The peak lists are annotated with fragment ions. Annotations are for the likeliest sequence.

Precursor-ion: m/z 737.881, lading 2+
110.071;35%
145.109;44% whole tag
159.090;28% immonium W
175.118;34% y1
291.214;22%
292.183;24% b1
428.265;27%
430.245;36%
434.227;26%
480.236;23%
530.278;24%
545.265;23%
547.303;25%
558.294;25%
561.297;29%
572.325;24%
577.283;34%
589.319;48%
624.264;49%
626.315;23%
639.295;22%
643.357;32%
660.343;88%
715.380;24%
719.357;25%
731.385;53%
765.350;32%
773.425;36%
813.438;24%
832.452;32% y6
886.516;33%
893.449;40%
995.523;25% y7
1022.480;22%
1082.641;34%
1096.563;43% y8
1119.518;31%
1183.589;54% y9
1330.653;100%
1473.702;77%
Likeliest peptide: (+144.10)-FSTYATWWIR (prob. 0.99)
PTMs: an iTRAQ 4-plex tag on the N-terminus
Calculated monoisotopic mass: 1473.7527 Da
Cleavages seen: 5 of 9
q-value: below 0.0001
Order not shown by the fragments: A5-I9

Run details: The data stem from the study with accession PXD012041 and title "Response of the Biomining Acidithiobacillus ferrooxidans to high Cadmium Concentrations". This one is from Acidithiobacillus ferrooxidans ATCC 53993. The digestion used trypsin. The measurements were made on TripleTOF 5600.